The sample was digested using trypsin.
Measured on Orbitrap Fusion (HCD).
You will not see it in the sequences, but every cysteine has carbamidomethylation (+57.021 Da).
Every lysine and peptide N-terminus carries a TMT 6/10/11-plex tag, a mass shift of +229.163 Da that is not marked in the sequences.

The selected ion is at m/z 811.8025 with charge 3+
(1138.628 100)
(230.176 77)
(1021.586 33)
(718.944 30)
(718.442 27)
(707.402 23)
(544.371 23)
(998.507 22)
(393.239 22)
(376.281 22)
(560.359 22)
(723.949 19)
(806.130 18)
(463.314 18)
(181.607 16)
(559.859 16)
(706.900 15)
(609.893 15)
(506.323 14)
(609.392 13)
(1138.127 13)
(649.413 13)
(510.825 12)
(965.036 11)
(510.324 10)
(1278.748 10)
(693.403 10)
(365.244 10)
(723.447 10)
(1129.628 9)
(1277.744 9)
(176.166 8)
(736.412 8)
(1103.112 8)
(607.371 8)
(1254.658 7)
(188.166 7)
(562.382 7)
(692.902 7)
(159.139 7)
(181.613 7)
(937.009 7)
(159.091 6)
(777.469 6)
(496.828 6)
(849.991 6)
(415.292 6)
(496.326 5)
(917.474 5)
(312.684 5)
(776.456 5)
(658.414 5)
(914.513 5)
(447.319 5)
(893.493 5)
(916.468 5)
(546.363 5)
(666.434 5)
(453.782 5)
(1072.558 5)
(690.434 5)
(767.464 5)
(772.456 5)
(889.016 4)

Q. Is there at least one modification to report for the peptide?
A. Negative.

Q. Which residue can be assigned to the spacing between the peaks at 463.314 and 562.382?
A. Subtraction gives 99.068, which matches the residue mass of valine (V) (99.068).

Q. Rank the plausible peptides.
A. YLTEFDGKPFQSVSK
Estimated probability: 99%

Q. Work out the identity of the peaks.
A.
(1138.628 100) ?
(230.176 77) ?
(1021.586 33) y7+
(718.944 30) y9++ 13C
(718.442 27) y9++
(707.402 23) b8++ 13C
(544.371 23) y3-H2O+
(998.507 22) b6+
(393.239 22) b1+
(376.281 22) y1+
(560.359 22) ?
(723.949 19) ?
(806.130 18) parent-NH3+++
(463.314 18) y2+
(181.607 16) ?
(559.859 16) ?
(706.900 15) b8++
(609.893 15) ?
(506.323 14) b2+
(609.392 13) ?
(1138.127 13) ?
(649.413 13) y4+
(510.825 12) ?
(965.036 11) ?
(510.324 10) ?
(1278.748 10) ?
(693.403 10) ?
(365.244 10) a1+
(723.447 10) ?
(1129.628 9) ?
(1277.744 9) ?
(176.166 8) ?
(736.412 8) b4+
(1103.112 8) ?
(607.371 8) b3+
(1254.658 7) ?
(188.166 7) ?
(562.382 7) y3+
(692.902 7) ?
(159.139 7) ?
(181.613 7) ?
(937.009 7) ?
(159.091 6) ?
(777.469 6) y5+
(496.828 6) ?
(849.991 6) ?
(415.292 6) ?
(496.326 5) ?
(917.474 5) ?
(312.684 5) ?
(776.456 5) ?
(658.414 5) ?
(914.513 5) ?
(447.319 5) ?
(893.493 5) ?
(916.468 5) ?
(546.363 5) ?
(666.434 5) ?
(453.782 5) ?
(1072.558 5) ?
(690.434 5) ?
(767.464 5) ?
(772.456 5) ?
(889.016 4) ?

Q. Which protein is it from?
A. Chaperone protein HtpG (htpG, P0A6Z5), residues 471 to 485.